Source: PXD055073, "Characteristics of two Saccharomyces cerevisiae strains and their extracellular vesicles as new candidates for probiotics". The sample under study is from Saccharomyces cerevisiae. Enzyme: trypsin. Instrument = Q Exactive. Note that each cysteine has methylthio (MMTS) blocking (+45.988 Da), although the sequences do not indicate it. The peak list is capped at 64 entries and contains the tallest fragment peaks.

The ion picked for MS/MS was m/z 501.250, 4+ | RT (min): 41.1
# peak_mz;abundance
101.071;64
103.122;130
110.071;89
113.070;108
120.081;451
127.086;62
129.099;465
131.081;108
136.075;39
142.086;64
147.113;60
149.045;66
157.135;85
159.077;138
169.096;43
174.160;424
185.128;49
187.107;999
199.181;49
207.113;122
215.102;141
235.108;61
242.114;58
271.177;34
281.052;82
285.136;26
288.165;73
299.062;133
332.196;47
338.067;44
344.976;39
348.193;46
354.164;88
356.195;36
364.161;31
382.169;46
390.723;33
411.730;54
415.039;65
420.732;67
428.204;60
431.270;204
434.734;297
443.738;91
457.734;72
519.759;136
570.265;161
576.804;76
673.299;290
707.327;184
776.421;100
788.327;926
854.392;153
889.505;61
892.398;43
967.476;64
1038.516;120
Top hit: GTTGTQASFLALFHGNHDK
Reliability: highly likely, 90%
Intensity explained: 26% | Bond coverage: 7 of 18 | Observed mass: 2000.971 Da | Order not fixed by the main ion series: G1-T2, T3-L10, G15-D18
Assignments:
ion	m/z
immonium F	120.081
y6	707.327
y5	570.265
y7	854.392
b2	159.077
y9²⁺	519.759
y9	1038.516
a2	131.081
immonium H	110.071
y6²⁺	354.164
immonium Q	101.071
y8	967.476
y1	147.113
b3-H2O	242.114
internal FLA	332.196
y3-NH3	382.169
internal SFL	348.193